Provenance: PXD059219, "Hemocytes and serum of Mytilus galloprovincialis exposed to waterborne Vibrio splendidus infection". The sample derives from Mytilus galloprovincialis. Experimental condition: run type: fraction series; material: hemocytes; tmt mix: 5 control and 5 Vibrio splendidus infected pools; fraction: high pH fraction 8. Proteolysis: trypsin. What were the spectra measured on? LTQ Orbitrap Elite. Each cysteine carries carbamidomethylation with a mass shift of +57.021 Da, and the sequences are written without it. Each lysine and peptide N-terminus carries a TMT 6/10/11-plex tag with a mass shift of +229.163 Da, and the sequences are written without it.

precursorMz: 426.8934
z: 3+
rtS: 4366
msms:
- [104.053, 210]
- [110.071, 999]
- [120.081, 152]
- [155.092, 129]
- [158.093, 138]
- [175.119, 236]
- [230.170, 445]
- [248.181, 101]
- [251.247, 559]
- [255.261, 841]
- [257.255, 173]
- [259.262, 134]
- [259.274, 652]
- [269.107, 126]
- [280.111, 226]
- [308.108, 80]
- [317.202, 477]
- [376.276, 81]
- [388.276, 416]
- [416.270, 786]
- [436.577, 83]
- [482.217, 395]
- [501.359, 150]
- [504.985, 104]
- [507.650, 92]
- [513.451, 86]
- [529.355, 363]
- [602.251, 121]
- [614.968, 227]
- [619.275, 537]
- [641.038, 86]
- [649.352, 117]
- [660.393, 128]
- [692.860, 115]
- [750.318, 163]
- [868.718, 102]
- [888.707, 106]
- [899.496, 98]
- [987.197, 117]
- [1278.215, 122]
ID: SVIMHCFR
Match confidence: 99%
Alternative assignments: none
Modifications: only the fixed ones
Theoretical neutral mass: 1277.6576 Da
Share of listed intensity explained: 60%
Cleavages seen: 6 of 7
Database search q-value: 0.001
Measured neutral mass: 1277.658 Da
Fragment ions:
| m/z | ion |
|---|---|
| 110.071 | immonium H |
| 416.270 | b2 |
| 619.275 | y4 |
| 317.202 | b1 |
| 230.170 | intact tag |
| 388.276 | a2 |
| 482.217 | y3 |
| 529.355 | b3 |
| 175.119 | y1 |
| 280.111 | int(CF-CO) |
| 104.053 | immonium M |
| 750.318 | y5 |
| 120.081 | immonium F |
| 501.359 | a3 |
| 158.093 | y1-NH3 |
| 660.393 | b4 |
| 269.107 | int(MH) |
| 602.251 | y4-NH3 |
| 308.108 | int(CF) |